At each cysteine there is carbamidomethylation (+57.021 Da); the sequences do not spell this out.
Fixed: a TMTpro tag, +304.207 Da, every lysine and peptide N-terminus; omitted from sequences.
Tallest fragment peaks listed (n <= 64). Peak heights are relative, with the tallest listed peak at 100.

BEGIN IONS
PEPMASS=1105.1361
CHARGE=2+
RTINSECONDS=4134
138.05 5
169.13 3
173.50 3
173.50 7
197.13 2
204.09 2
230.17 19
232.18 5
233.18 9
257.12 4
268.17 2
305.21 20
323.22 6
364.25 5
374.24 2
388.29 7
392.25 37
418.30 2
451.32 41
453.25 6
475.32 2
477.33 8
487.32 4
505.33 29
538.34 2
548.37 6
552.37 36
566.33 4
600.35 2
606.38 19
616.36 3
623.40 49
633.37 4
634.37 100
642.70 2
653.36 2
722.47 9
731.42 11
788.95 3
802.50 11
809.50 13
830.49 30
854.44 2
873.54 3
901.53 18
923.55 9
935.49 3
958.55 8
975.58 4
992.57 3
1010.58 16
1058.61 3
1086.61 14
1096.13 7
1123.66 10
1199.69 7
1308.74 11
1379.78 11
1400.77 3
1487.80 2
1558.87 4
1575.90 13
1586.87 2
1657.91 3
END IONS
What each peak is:
- 451.32: y1+
- 552.37: y2+
- 623.40: y3+
- 722.47: y4+
- 809.50: y5+
- 923.55: y6+
- 1010.58: y7+
- 1123.66: y8+
- 1308.74: y10+
- 1379.78: y11+
- 1575.90: y13+
- 392.25: b1+
- 505.33: b2+
- 634.37: b3+
- 731.42: b4+
- 830.49: b5+
- 901.53: b6+
- 958.55: b7+
- 1086.61: b8+
- 1199.69: b9+
- 1400.77: b11+
- 1487.80: b12+
- 1586.87: b13+
- 1657.91: b14+
- 992.57: y7-H2O+
- 1558.87: y13-NH3+
- 487.32: b2-H2O+
- 616.36: b3-H2O+
- 364.25: a1+
- 477.33: a2+
- 606.38: a3+
- 802.50: a5+
- 873.54: a6+
- 1058.61: a8+
- 1096.13: p-H2O++
- 169.13: int(PV-CO)
- 197.13: int(PV)
- 257.12: int(AGQ)
- 268.17: int(PVA)
- 453.25: int(PVAGQ)
- 566.33: int(PVAGQL)
- 305.21: cleaved tag
Top candidate: SLEPVAGQLSNSVATK 99%
Modifications: only the fixed ones; Chemical formula: C84[13C]14H167N21[15N]4O31; Precursor error: -1.6 ppm; Intensity explained: 86%; Cleavages seen: 15 of 15; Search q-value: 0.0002; Observed mass: 2208.258 Da; Residues whose order the peaks leave open: none

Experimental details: Organism(s): Rattus norvegicus. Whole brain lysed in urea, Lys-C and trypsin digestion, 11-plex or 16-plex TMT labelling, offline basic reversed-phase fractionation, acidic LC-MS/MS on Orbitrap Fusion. Sample details: material: whole brain. The proteins underwent trypsin digestion. Recorded with HCD fragmentation (instrument: Orbitrap Fusion).